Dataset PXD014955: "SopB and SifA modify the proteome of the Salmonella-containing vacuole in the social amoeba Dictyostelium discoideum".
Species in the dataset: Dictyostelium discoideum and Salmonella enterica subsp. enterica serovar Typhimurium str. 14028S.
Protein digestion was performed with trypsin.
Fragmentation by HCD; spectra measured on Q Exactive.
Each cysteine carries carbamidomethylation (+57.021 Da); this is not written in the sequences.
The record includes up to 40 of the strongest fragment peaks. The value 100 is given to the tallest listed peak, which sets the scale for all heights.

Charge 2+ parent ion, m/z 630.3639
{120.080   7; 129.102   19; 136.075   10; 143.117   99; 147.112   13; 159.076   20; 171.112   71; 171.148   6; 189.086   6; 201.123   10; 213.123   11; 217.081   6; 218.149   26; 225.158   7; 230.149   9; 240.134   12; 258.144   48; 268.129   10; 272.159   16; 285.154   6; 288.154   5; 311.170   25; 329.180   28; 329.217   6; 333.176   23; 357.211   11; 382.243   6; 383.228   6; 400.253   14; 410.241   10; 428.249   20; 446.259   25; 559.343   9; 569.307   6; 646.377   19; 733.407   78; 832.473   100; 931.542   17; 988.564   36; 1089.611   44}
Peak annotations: {"y1 +K": 147.112, "y2 +A": 218.149, "y3 +D": 333.176, "y4 +L": 446.259, "y5 +I": 559.343, "y6 +S": 646.377, "y7 +S": 733.407, "y8 +V": 832.473, "y9 +V": 931.542, "y10 +G": 988.564, "y11 +T": 1089.611, "b2 +AV": 171.112, "b3 +T": 272.159, "b4 +G": 329.180, "b5 +V": 428.249, "y1-H2O": 129.102, "y2-NH3": 201.123, "b4-H2O": 311.170, "b5-H2O": 410.241, "a2": 143.117, "a5": 400.253, "int TG": 159.076, "int VTG-H2O": 240.134, "int VTG": 258.144, "int SSI": 288.154, "int VTGV": 357.211}
Assignment: AVTGVVSSILDAK [near certain]
Calculated mass: 1258.7133 Da; Mass error: -0.0 ppm; Share of listed intensity explained: 89%; Backbone bonds with an ion: 11 of 12; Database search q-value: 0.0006; Protein: RNaseL inhibitor-like protein (abcE1, Q8T8P2); Protein positions: 179-191; Protein's organism: Dictyostelium discoideum; Neutral mass: 1258.713 Da; Order not fixed by the main ion series: A1-V2